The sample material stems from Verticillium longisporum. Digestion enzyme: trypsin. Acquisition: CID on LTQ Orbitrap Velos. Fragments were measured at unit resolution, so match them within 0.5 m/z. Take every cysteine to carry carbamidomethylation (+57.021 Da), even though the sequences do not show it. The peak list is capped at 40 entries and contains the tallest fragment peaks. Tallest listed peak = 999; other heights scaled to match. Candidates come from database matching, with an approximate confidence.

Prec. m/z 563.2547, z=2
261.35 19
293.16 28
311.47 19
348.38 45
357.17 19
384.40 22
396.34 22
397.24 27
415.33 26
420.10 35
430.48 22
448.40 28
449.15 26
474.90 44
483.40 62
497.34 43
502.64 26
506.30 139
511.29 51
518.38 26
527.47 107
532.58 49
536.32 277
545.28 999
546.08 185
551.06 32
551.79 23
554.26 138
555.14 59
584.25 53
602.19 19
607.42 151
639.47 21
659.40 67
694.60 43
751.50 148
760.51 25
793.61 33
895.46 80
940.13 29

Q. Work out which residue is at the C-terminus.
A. The residue is lysine (K).

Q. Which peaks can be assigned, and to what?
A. y3 +GGK = 261.35 | y4 +S = 348.38 | y6 +GT = 506.30 | y7 +T = 607.42 | y8 +S = 694.60 | y9 +G = 751.50 | y11 +GS = 895.46 | y11(2+) = 448.40 | b4-H2O = 357.17 | b8-H2O = 659.40 | b9-H2O = 760.51 | precursor-H2O(2+) = 554.26

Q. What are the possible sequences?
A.
#1 ETGSGSTGTSGGK: very strong

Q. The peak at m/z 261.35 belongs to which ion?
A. The ion y3 gives the peak at m/z 261.35; it corresponds to the last 3 residues (GGK), charge 1+.

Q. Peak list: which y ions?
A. y3, y4, y6, y7, y8, y9 and y11.